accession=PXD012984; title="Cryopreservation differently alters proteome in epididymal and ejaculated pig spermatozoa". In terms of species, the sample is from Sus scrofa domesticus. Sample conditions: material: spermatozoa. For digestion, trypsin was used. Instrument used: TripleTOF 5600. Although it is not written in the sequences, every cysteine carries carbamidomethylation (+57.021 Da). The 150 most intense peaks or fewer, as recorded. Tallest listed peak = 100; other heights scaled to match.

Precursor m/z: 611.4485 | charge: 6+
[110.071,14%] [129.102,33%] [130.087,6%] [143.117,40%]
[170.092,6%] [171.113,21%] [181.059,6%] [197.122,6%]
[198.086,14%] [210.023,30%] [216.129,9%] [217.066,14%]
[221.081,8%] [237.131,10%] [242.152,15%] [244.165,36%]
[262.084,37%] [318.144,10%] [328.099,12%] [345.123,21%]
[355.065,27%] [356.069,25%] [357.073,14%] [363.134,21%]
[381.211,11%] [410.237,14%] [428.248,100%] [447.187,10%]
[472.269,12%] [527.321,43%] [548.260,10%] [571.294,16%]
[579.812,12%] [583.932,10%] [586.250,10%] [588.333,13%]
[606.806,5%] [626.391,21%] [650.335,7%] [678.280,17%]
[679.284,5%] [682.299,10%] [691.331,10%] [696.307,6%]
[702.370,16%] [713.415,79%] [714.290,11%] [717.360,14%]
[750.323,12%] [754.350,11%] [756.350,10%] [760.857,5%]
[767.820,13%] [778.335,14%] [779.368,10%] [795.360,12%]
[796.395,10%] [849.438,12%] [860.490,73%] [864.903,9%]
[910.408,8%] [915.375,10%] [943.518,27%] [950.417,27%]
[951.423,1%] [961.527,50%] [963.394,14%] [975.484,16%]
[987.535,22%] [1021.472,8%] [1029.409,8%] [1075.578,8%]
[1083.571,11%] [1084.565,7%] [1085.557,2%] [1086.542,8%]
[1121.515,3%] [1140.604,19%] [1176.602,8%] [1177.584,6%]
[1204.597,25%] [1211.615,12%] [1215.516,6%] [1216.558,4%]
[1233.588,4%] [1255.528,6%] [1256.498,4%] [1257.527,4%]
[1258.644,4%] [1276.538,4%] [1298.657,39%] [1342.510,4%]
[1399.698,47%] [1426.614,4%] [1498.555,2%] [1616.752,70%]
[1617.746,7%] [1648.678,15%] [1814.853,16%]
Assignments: y15 (1616.75); y13 (1399.70); a2 (143.12); y12 (1298.66); y1-H2O (129.10); b2 (171.11); y6 (702.37); b3 (242.15); imm(H) (110.07); y5 (588.33); b15^2 (795.36); y11 (1211.62); y7 (849.44); y9 (1083.57); y9 isotope (1084.57); y15 isotope (1617.75); y1-NH3 (130.09)
Plausible peptides:
* GLAEGDHGFHVHQFGDNTQGCTSAGPHFNPESKK - 0.90
Modified residues: only the fixed ones
Error: +3.5 ppm
Matched intensity: 23%
Residues whose order the peaks leave open: G1-L2, E4-G15, D16-Q19, G20-C21, A24-G25, P26-H27, P30-K34